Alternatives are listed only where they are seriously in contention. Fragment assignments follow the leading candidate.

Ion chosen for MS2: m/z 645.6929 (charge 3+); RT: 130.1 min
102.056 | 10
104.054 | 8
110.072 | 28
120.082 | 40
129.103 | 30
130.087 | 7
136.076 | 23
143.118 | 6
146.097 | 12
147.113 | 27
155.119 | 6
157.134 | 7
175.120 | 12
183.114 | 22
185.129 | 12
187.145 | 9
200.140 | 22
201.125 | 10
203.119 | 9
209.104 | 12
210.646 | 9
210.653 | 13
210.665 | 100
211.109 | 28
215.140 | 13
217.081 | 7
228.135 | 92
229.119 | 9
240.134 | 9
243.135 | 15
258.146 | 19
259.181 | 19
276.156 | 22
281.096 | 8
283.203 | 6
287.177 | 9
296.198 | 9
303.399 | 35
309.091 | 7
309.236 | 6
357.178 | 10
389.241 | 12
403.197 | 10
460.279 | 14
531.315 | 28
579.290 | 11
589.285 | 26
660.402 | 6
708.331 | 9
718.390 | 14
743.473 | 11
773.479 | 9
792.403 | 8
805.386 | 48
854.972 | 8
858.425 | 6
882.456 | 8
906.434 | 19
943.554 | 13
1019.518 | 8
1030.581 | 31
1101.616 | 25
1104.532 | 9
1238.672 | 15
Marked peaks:
| m/z | ion |
|---|---|
| 147.113 | y1+ +K |
| 276.156 | y2+ +E |
| 389.241 | y3+ +I |
| 460.279 | y4+ +A |
| 531.315 | y5+ +A |
| 743.473 | y7+ +VI |
| 943.554 | y9+ +EA |
| 1030.581 | y10+ +S |
| 1101.616 | y11+ +A |
| 1238.672 | y12+ +H |
| 228.135 | b2+ +IN |
| 129.103 | y1-H2O+ |
| 130.087 | y1-NH3+ |
| 258.146 | y2-H2O+ |
| 211.109 | b2-NH3+ |
| 1104.532 | b10-NH3+ |
| 200.140 | a2+ |
| 357.178 | int NIE |
| 102.056 | imm. E |
| 110.072 | imm. H |
Candidate: INIEVQHASEAVIAAIEK [very high]
Chemical formula: C85H143N23O28; Bond coverage: 11 of 17; Protein's organism: Drosophila melanogaster; Measured neutral mass: 1934.057 Da

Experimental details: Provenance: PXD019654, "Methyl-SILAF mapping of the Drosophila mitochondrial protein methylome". In terms of species, the sample is from Drosophila melanogaster. Digestion of the proteins employed trypsin. Fragmentation technique: HCD.